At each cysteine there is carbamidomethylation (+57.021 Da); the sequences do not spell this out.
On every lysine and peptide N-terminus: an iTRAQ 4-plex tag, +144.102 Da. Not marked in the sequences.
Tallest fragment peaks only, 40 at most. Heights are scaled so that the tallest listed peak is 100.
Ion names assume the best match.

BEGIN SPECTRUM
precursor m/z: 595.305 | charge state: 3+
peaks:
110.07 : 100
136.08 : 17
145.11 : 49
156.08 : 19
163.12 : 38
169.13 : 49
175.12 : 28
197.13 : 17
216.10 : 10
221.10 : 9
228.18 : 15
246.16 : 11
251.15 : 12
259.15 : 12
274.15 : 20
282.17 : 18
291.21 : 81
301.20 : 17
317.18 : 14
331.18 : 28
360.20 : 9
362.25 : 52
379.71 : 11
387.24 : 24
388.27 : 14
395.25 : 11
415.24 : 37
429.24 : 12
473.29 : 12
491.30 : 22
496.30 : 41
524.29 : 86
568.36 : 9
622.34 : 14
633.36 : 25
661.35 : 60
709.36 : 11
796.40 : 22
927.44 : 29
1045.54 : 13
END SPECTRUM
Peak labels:
291.21: y1 +K
362.25: y2 +A
491.30: y3 +E
622.34: y4 +M
709.36: y5 +S
796.40: y6 +S
927.44: y7 +M
282.17: b1 +H
395.25: b2 +I
524.29: b3 +E
661.35: b4 +H
331.18: b4^2+
379.71: b5^2+ +P
429.24: b6^2+ +V
473.29: y3-18
496.30: a3
633.36: a4
169.13: internal PV-28
197.13: internal PV
110.07: imm(H)
145.11: tag ion
Best candidate: HIEHPVMSSMEAK
Chance of being right: 99%
Modifications: only the fixed ones | Theoretical neutral mass: 1782.9000 Da | Matched intensity: 70% | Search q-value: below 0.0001 | Protein match: Dynein axonemal heavy chain 17 (Dnah17, Q69Z23) | Location: 605-617 | Protein's organism: Mus musculus | Order taken from the database: none

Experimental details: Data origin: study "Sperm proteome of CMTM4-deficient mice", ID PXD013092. The sample originates from Mus musculus. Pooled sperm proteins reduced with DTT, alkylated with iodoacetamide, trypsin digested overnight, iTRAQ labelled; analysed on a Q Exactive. Sample details: material: sperm; itraq mix: Cmtm4 knockout and wild type. Enzymatic digestion was performed using trypsin. Recorded on Q Exactive.